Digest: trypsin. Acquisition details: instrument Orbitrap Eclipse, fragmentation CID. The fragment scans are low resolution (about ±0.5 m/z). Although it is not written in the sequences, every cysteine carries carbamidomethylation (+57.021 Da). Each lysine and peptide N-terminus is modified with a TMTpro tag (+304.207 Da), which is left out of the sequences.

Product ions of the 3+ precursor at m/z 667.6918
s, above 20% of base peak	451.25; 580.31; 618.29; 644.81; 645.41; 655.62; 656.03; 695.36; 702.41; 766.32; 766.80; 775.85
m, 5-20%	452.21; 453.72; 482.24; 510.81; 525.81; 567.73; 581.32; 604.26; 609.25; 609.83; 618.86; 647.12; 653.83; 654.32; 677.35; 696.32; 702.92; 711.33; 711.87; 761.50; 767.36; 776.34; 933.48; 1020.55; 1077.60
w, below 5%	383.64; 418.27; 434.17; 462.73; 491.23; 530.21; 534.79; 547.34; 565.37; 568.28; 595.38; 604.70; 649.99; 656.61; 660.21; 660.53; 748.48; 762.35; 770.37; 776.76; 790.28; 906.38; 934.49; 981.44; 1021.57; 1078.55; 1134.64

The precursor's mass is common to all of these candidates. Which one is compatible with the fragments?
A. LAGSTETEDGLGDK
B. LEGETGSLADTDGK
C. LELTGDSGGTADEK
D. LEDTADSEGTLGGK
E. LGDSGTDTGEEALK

C
How many b and y ions match? 2 for A, 4 for B, 18 for C, 4 for D and 4 for E.

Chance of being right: 99%
Fragment assignments: y1 = 451.25, y2 = 580.31, y3 = 695.36, y4 = 766.32, y4++ = 383.64, y6++ = 462.73, y7 = 981.44, y7++ = 491.23, y8++ = 534.79, b1 = 418.27, b2 = 547.34, b3 = 660.53, b4 = 761.50, b6 = 933.48, b7 = 1020.55, b7++ = 510.81, b8 = 1077.60, b9 = 1134.64, b9++ = 567.73, b10++ = 618.29, b11++ = 653.83, b12++ = 711.33, b13++ = 775.85, y3-H2O = 677.35, y4-H2O = 748.48, y8-H2O++ = 525.81, b10-H2O++ = 609.25, b11-H2O++ = 644.81, b12-H2O++ = 702.41, b13-H2O++ = 766.80, y1 isotope = 452.21, y2 isotope = 581.32, y3 isotope = 696.32, b4 isotope = 762.35, b6 isotope = 934.49, b7 isotope = 1021.57, b8 isotope = 1078.55